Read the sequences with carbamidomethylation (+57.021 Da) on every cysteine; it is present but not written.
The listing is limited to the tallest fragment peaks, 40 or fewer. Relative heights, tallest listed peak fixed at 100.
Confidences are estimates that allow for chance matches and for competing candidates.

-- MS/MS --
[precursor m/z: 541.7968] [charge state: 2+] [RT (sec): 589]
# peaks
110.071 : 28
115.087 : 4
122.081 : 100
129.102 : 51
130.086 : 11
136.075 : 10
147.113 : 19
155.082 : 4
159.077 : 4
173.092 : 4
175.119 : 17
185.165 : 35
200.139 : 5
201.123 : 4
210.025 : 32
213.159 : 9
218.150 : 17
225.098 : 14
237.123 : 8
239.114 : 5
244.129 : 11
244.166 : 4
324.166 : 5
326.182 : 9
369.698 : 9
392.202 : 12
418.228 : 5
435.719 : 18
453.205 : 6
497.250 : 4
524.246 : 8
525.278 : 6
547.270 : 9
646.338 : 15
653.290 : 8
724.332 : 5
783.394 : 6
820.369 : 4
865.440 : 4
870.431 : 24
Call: VISHVEAEAK
Confidence in the match: 0.99
Chemical formula: C47H79N13O16; Theoretical neutral mass: 1081.5768 Da; Cleavages seen: 7 of 9; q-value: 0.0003; Residues whose order the peaks leave open: V1-I2, A7-E8
Annotated peaks: {"110.07": "imm(H)", "129.10": "y1-H2O", "130.09": "y1-NH3", "147.11": "y1", "185.17": "a2", "200.14": "y2-H2O", "201.12": "y2-NH3", "213.16": "b2", "218.15": "y2", "324.17": "internal-SHV", "392.20": "y7++", "418.23": "y4", "435.72": "y8++", "453.21": "internal-SHVE", "547.27": "y5", "646.34": "y6", "783.39": "y7", "865.44": "b8", "870.43": "y8"}

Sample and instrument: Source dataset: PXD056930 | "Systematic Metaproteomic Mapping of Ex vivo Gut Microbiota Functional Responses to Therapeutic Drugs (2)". The sample: organism: human gut metagenome; material: feces (ex vivo cultured gut microbiota). The protein sample was treated with trypsin for digestion. Which instrument and fragmentation? Orbitrap Exploris 480 and HCD.